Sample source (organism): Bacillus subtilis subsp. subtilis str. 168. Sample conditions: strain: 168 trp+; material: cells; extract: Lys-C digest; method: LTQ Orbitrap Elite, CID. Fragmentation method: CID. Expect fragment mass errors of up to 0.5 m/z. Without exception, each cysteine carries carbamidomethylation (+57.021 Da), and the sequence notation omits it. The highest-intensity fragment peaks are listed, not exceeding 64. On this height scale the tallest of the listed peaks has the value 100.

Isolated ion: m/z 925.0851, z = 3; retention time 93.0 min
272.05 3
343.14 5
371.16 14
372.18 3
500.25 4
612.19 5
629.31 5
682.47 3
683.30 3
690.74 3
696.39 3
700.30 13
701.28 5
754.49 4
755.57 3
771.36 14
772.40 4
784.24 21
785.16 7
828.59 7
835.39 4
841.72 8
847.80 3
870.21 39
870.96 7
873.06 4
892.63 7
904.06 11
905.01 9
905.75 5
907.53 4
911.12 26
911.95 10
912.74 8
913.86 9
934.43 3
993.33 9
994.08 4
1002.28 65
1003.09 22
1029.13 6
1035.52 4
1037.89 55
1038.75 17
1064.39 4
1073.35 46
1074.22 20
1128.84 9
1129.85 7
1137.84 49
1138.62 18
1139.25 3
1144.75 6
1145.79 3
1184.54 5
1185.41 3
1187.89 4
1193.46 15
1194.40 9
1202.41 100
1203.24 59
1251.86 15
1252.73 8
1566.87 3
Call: (+43.01)-GGNVEEAAYTGDGEHVNSDFLNGLHK 85%; else other 15%
Formula: C117H173N35O44; Monoisotopic mass: 2772.2376 Da; Precursor mass error: -1.5 ppm; Explained intensity: 62%; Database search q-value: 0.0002; Protein: Leucine--tRNA ligase (leuS, P36430); Precursor neutral mass: 2772.233 Da
Peaks accounted for: b(3) 272.05, a(4) 343.14, b(4) 371.16, b(4)+i 372.18, b(5) 500.25, b(6)-NH3 612.19, b(6) 629.31, b(7) 700.30, b(7)+i 701.28, b(8) 771.36, b(8)+i 772.40, y(14)^2 784.24, y(7) 828.59, y(15)^2 841.72, y(16)^2 870.21, b(9) 934.43, y(18)-H2O^2 or y(18)-NH3^2 993.33, y(18)^2 1002.28, b(10) 1035.52, y(19)^2 or b(20)-H2O^2 1037.89, y(20)^2 1073.35, y(21)-H2O^2 or y(21)-NH3^2 1128.84, y(21)^2 1137.84, y(10) 1144.75, y(10)+i 1145.79, y(22)-H2O^2 or y(22)-NH3^2 1193.46, y(22)^2 1202.41, y(23)^2 1251.86, y(14) 1566.87